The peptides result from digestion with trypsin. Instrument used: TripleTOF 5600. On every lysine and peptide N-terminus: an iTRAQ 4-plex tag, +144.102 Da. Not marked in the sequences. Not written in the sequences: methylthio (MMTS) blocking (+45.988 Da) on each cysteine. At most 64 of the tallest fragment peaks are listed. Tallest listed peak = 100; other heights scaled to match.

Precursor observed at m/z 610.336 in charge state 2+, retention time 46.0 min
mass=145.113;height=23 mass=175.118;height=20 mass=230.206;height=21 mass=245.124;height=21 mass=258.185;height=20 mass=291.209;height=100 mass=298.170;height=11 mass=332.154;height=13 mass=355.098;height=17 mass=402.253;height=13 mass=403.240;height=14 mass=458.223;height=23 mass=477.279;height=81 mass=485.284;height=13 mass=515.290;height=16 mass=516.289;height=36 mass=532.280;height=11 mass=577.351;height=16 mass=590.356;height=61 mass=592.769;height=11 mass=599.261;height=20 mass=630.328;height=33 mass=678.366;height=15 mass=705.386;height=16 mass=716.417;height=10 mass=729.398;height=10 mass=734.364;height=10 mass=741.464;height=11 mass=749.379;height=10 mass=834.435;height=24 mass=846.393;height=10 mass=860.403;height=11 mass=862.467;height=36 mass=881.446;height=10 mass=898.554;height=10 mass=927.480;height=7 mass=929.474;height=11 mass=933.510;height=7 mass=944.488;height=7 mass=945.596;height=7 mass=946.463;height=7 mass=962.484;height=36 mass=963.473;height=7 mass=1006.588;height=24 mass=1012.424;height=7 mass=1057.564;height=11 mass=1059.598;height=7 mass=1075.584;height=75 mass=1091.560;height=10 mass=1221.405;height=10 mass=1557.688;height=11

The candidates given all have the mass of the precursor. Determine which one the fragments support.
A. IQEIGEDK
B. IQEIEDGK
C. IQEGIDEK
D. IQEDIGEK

Selected: D, IQEDIGEK.

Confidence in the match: very strong
Peak annotations: 291.209 (y1), 402.253 (y2-H2O), 477.279 (y3), 515.290 (b3), 590.356 (y4), 630.328 (b4), 705.386 (y5), 834.435 (y6), 929.474 (b7), 944.488 (y7-H2O), 962.484 (y7)